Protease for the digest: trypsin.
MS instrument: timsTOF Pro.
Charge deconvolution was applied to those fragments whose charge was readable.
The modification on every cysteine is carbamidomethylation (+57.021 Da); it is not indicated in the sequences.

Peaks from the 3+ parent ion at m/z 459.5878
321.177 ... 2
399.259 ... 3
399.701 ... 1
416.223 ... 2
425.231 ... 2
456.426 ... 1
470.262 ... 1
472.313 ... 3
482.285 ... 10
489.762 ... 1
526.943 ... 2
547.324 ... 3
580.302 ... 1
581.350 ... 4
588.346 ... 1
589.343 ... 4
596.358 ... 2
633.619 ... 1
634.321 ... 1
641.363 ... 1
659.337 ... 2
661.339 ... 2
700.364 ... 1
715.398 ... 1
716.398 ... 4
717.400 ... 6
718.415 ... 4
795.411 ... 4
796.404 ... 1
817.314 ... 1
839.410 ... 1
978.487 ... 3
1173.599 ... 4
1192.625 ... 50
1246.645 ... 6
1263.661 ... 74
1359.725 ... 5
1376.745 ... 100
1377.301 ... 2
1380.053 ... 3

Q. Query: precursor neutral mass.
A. With 1.00728 as the proton mass, (m/z − 1.00728) × 3 = 1375.742 Da.

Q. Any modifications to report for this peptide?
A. Yes, this peptide carries hydroxyisobutyrylation on K3.

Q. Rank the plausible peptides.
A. IAK[+86.0368]EMHVGHLR
How sure: very likely

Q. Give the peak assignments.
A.
  482.285 y4
  581.350 y5
  718.415 y6
  425.231 y7^2+
  978.487 y8
  1192.625 y9
  1263.661 y10
  399.259 b3
  659.337 b5
  796.404 b6
  1246.645 y10-17
  1376.745 p

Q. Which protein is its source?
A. Arginine--tRNA ligase, cytoplasmic (Rars1, Q9D0I9), residues 203 to 213.

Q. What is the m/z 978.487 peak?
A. m/z 978.487 is identified as y8, representing the last 8 residues (EMHVGHLR), charge 1+.